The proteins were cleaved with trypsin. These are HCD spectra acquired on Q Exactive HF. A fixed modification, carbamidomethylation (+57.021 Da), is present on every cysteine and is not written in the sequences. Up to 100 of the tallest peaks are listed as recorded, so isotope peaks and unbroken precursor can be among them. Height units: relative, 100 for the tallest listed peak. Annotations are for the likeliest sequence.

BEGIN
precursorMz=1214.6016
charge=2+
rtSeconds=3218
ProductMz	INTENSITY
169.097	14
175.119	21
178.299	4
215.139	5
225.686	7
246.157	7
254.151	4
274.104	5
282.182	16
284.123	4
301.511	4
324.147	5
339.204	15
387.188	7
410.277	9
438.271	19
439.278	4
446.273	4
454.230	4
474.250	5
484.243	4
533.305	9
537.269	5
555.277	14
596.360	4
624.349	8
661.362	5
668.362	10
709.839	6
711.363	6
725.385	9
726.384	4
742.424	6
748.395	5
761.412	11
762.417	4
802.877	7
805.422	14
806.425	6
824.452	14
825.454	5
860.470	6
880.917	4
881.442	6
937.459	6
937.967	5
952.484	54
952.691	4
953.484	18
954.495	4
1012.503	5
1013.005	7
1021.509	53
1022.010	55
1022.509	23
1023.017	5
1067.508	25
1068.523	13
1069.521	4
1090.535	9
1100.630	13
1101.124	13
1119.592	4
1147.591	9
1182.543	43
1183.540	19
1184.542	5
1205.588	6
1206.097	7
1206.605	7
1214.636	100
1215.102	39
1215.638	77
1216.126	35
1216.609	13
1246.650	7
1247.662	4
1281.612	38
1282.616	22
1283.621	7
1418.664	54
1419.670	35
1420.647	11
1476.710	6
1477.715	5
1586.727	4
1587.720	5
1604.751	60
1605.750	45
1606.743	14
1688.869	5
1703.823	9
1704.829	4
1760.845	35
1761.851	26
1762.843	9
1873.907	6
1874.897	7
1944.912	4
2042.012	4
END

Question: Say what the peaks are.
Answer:
m/z 175.119: y1 +R
m/z 246.157: y2 +A
m/z 446.273: y4 +TV
m/z 533.305: y5 +S
m/z 661.362: y6 +Q
m/z 748.395: y7 +S
m/z 805.422: y8 +G
m/z 952.484: y9 +F
m/z 1067.508: y10 +D
m/z 1182.543: y11 +D
m/z 1281.612: y12 +V
m/z 1418.664: y13 +H
m/z 709.839: y13^2
m/z 1604.751: y14 +W
m/z 802.877: y14^2
m/z 1703.823: y15 +V
m/z 1760.845: y16 +G
m/z 880.917: y16^2
m/z 1873.907: y17 +L
m/z 937.459: y17^2
m/z 2042.012: y19 +PA
m/z 1021.509: y19^2
m/z 215.139: b2 +LT
m/z 387.188: b4 +GD
m/z 484.243: b5 +P
m/z 555.277: b6 +A
m/z 668.362: b7 +L
m/z 725.385: b8 +G
m/z 824.452: b9 +V
m/z 1147.591: b11 +WH
m/z 1246.650: b12 +V
m/z 1476.710: b14 +DD
m/z 1586.727: y14-18
m/z 1587.720: y14-17
m/z 1012.503: y19-18^2
m/z 1013.005: y19-17^2
m/z 254.151: b3-18
m/z 537.269: b6-18
m/z 1119.592: a11
m/z 1205.588: p-18^2
m/z 169.097: PA internal
m/z 274.104: TGD internal
m/z 282.182: PAL internal
m/z 284.123: DPA internal
m/z 324.147: WH internal
m/z 339.204: PALG internal
m/z 438.271: PALGV internal
m/z 624.349: PALGVW internal
m/z 439.278: PALGV internal isotope
m/z 726.384: b8 isotope
m/z 806.425: y8 isotope
m/z 825.454: b9 isotope
m/z 937.967: y17^2 isotope
m/z 953.484: y9 isotope
m/z 954.495: y9 2nd isotope
m/z 1022.010: y19^2 isotope
m/z 1022.509: y19^2 2nd isotope
m/z 1023.017: y19^2 3rd isotope
m/z 1183.540: y11 isotope
m/z 1184.542: y11 2nd isotope
m/z 1206.097: p-18^2 isotope
m/z 1206.605: p-18^2 2nd isotope
m/z 1247.662: b12 isotope
m/z 1282.616: y12 isotope
m/z 1283.621: y12 2nd isotope
m/z 1419.670: y13 isotope
m/z 1477.715: b14 isotope
m/z 1605.750: y14 isotope
m/z 1606.743: y14 2nd isotope
m/z 1704.829: y15 isotope
m/z 1761.851: y16 isotope
m/z 1762.843: y16 2nd isotope
m/z 1874.897: y17 isotope

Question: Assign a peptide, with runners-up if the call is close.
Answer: LTGDPALGVWHVDDFGSQSTVAR 99%

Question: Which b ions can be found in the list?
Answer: b2, b4, b5, b6, b7, b8, b9, b11, b12 and b14.